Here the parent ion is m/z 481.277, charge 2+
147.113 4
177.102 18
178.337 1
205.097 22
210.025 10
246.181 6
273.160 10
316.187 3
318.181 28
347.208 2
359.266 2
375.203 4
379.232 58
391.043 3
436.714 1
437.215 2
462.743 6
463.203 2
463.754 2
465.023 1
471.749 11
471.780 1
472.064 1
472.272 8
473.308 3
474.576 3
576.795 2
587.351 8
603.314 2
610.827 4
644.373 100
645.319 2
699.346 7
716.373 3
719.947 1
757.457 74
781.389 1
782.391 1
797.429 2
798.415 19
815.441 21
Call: GFLGNNIVK - very high
Elemental formula: C44H72N12O12
Monoisotopic mass: 960.5393 Da
Intensity explained: 85%
Source protein: Coenzyme A disulfide reductase (cdr, Q99VC0)
Observed mass: 960.539 Da
Stretches of unproven order: G1-F2
Peak labels:
147.113 4 y(1)
177.102 18 a(2)
178.337 1 ?
205.097 22 b(2)
210.025 10 ?
246.181 6 y(2)
273.160 10 ?
316.187 3 ?
318.181 28 b(3)
347.208 2 a(4)
359.266 2 y(3)
375.203 4 b(4)
379.232 58 y(7)(2+)
391.043 3 ?
436.714 1 ?
437.215 2 ?
462.743 6 ?
463.203 2 ?
463.754 2 ?
465.023 1 ?
471.749 11 ?
471.780 1 ?
472.064 1 ?
472.272 8 prec-H2O(2+)
473.308 3 y(4)
474.576 3 ?
576.795 2 ?
587.351 8 y(5)
603.314 2 ?
610.827 4 ?
644.373 100 y(6)
645.319 2 ?
699.346 7 b(7)-NH3
716.373 3 b(7)
719.947 1 ?
757.457 74 y(7)
781.389 1 ?
782.391 1 ?
797.429 2 b(8)-H2O
798.415 19 b(8)-NH3
815.441 21 b(8)

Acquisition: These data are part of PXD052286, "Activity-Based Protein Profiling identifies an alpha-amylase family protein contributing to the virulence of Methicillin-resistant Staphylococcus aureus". Source organism: Staphylococcus aureus. Digest: trypsin. Mass spectrometer: LTQ Orbitrap. Fragmentation method: CID.